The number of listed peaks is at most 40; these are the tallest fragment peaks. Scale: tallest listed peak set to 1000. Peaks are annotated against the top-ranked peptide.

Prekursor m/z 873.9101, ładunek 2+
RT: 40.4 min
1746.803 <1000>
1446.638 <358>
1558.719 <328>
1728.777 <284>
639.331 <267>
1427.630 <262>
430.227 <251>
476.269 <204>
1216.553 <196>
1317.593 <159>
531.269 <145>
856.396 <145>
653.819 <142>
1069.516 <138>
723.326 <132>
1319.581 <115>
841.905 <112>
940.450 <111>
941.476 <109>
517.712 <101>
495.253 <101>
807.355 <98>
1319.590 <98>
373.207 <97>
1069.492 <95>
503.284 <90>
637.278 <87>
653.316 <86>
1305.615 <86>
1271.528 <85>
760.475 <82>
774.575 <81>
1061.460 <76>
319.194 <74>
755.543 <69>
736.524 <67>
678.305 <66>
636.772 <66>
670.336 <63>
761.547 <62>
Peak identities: 430.227 is b4, 476.269 is y4, 531.269 is b5, 639.331 is y5, 678.305 is b6, 723.326 is y12++, 807.355 is b7, 841.905 is parent-CH4SO++, 940.450 is y8, 1069.516 is y9, 1216.553 is y10, 1271.528 is b11, 1317.593 is y11, 1427.630 is y12-H2O, 1558.719 is y13, 1746.803 is parent
Top hit: STIQTM[Oxidation]ESDVYTEVK (firm)
Chemical formula: C73H119N17O30S | Precursor mass error: +1.5 ppm | Explained intensity: 57% | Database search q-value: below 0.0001 | Protein match: Cytoskeleton associated protein 4 (CKAP4, F1ME65) | Residues: 302-316 | Organism: Bos taurus | Neutral mass: 1745.806 Da

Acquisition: Source species: Bos taurus. The protein sample was treated with trypsin for digestion. Source instrument: timsTOF Pro.